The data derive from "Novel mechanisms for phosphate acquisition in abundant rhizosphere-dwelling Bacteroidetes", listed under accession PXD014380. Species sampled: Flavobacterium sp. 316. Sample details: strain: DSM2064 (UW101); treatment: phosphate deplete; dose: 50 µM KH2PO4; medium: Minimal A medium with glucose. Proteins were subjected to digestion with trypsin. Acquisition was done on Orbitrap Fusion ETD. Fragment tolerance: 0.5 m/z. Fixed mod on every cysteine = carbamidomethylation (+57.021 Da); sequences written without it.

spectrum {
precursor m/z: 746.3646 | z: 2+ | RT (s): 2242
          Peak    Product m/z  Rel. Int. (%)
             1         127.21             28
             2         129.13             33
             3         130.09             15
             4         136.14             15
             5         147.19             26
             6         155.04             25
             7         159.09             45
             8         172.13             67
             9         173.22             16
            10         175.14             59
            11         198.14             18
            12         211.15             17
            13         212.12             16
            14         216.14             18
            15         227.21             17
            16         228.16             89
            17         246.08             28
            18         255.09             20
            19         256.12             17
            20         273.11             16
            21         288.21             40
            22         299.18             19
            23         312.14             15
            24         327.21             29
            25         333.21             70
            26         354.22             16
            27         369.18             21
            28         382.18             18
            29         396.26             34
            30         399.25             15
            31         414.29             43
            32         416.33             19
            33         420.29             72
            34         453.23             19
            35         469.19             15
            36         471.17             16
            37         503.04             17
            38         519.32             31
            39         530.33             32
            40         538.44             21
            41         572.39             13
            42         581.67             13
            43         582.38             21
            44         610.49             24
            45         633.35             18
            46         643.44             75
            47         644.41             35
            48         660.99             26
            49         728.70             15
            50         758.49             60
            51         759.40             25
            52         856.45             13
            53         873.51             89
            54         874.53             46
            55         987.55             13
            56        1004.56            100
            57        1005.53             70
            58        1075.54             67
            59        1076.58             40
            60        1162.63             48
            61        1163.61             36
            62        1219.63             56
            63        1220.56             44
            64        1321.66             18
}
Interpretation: GNTGAAM(+15.99)DDLNKLR
Assignment confidence: 99%
Modifications: oxidation on M7 | Chemical formula: C59H102N20O23S | Mass error: -0.1 ppm | Bond coverage: 10 of 13 | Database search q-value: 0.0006 | Measured neutral mass: 1490.715 Da
Fragment assignments: {"175.14": "y1", "288.21": "y2", "416.33": "y3", "530.33": "y4", "643.44": "y5", "758.49": "y6", "873.51": "y7", "1162.63": "y10", "1219.63": "y11", "610.49": "y11²⁺", "660.99": "y12²⁺", "172.13": "b2", "273.11": "b3", "399.25": "y3-NH3", "856.45": "y7-NH3", "155.04": "b2-NH3", "255.09": "b3-H2O", "312.14": "b4-H2O", "644.41": "y5 13C", "759.40": "y6 13C", "874.53": "y7 13C", "1163.61": "y10 13C", "1220.56": "y11 13C"}